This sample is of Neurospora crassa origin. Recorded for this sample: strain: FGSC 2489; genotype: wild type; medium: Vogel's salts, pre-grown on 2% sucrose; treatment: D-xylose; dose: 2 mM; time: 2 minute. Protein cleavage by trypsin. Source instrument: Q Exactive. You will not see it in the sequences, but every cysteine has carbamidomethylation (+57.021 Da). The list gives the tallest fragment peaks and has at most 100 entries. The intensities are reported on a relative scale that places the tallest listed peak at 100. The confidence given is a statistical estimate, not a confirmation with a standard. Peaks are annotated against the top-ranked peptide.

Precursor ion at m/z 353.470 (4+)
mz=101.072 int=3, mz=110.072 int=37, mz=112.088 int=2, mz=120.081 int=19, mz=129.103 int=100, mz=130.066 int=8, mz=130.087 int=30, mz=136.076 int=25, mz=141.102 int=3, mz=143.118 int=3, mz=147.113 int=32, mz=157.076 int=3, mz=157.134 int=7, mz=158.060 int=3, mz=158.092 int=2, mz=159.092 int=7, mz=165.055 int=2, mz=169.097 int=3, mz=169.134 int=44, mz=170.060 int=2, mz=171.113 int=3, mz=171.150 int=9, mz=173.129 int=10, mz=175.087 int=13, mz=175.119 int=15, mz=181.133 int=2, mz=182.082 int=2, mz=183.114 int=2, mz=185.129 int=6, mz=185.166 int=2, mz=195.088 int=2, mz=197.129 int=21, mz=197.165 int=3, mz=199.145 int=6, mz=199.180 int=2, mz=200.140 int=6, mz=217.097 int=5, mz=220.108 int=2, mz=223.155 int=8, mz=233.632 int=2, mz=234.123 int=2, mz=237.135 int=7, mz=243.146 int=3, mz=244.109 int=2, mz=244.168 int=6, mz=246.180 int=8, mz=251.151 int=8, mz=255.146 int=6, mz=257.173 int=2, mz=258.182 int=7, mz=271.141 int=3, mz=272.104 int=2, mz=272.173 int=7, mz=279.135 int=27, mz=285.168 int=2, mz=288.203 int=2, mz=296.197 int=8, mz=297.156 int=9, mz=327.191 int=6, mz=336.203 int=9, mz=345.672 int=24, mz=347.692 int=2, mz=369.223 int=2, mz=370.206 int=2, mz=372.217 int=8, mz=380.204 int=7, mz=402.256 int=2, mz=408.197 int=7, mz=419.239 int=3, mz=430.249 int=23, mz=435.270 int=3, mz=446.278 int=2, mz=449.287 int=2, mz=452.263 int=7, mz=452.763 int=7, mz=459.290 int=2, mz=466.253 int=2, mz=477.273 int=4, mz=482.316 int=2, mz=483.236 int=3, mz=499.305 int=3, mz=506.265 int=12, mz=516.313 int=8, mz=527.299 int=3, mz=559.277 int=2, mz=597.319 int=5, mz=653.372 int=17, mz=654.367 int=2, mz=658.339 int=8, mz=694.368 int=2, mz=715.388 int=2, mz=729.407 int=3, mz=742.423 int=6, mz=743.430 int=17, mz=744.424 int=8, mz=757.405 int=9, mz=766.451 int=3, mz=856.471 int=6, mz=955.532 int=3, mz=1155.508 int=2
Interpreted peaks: 129.103: y1-H2O+, 110.072: immonium H, 147.113: y1+, 130.087: y1-NH3+, 653.372: y7+, 173.129: y3++, 246.180: y2+, 516.313: y6+, 452.763: y9++ 13C, 452.263: y9++, 327.191: y7++, 766.451: y8+, 459.290: y5+
Assignment: LPVVVHLHGGGVVK - firm
Modified residues: none; Chemical formula: C66H111N19O15; Backbone bonds with an ion: 8 of 13